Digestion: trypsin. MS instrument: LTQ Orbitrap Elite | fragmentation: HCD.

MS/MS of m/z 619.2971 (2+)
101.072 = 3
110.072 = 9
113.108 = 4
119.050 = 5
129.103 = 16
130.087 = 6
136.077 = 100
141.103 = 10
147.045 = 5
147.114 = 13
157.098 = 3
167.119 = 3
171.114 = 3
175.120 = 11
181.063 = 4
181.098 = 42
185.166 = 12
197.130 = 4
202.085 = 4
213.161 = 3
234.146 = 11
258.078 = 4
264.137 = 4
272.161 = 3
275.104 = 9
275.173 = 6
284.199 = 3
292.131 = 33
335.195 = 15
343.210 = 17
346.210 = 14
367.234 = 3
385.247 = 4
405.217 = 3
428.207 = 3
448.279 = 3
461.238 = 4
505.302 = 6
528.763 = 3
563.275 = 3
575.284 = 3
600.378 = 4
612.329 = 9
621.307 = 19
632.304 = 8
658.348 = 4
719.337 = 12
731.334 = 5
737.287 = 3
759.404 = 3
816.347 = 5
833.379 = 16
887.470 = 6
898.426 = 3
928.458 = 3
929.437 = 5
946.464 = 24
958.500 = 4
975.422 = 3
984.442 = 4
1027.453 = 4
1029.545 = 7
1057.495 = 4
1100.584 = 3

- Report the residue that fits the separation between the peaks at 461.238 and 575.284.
  That is a gap of 114.046, so it matches asparagine (N) (residue mass 114.043).

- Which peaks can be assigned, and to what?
  147.114 = y(1) +K, 275.173 = y(3) +GA, 346.210 = y(4) +A, 461.238 = y(5) +D, 575.284 = y(6) +N, 632.304 = y(7) +G, 719.337 = y(8) +S, 833.379 = y(9) +N, 946.464 = y(10) +L, 292.131 = b(2) +YQ, 405.217 = b(3) +L, 129.103 = y(1)-H2O, 130.087 = y(1)-NH3, 816.347 = y(9)-NH3, 928.458 = y(10)-H2O, 929.437 = y(10)-NH3, 1057.495 = y(11)-NH3, 528.763 = y(11)-H2O 2+, 275.104 = b(2)-NH3, 264.137 = a(2), 202.085 = int. NS, 101.072 = immonium Q, 136.077 = immonium Y

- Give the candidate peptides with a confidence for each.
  {"YQLNSGNDAGAK": "confident, 99%"}

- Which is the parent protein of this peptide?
  ER membrane protein complex subunit 1 (CAALFM_C501410CA, A0A1D8PN56), residues 772 to 783.